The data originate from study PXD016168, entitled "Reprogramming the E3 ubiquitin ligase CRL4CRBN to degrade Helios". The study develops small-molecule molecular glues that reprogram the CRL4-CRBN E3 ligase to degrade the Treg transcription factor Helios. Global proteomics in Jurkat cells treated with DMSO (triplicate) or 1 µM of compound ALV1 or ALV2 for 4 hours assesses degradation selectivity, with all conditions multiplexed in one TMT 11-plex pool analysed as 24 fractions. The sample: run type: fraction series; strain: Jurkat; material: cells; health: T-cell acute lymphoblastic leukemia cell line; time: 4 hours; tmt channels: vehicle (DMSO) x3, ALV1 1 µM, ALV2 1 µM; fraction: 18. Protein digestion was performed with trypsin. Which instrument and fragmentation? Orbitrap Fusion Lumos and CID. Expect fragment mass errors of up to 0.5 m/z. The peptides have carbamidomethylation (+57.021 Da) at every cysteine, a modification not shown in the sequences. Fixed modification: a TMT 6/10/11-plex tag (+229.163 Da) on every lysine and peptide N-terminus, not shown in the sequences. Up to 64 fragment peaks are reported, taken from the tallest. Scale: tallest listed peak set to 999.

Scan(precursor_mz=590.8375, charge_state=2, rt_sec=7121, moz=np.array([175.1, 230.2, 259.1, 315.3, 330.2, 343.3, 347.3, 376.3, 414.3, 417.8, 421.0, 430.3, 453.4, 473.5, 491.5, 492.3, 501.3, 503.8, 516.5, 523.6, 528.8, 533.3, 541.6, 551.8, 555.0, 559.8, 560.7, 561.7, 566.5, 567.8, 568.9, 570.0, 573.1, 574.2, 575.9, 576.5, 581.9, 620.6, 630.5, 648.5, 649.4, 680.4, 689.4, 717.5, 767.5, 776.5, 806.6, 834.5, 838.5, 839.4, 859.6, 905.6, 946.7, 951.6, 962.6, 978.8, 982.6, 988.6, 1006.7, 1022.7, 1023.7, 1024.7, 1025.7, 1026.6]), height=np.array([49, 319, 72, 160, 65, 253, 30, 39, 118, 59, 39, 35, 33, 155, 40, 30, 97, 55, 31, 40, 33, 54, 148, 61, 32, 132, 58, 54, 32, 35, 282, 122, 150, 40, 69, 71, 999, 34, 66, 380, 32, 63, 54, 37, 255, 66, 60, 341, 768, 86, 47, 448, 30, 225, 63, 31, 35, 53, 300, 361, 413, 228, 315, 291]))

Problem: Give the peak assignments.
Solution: 175.1 y1; 259.1 y2-NH3; 315.3 a1; 330.2 y3-NH3; 343.3 b1; 347.3 y3; 414.3 b2; 473.5 a3; 501.3 b3; 533.3 y4; 581.9 precursor-H2O 2+; 630.5 b4-H2O; 648.5 b4; 649.4 b4 isotope; 680.4 y5; 767.5 y6; 806.6 a5; 834.5 b5; 838.5 y7; 839.4 y7 isotope; 905.6 b6; 988.6 b7-H2O; 1006.7 b7

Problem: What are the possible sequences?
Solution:
1) IASFWATR | high

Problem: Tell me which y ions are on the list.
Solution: y1, y3, y4, y5, y6 and y7.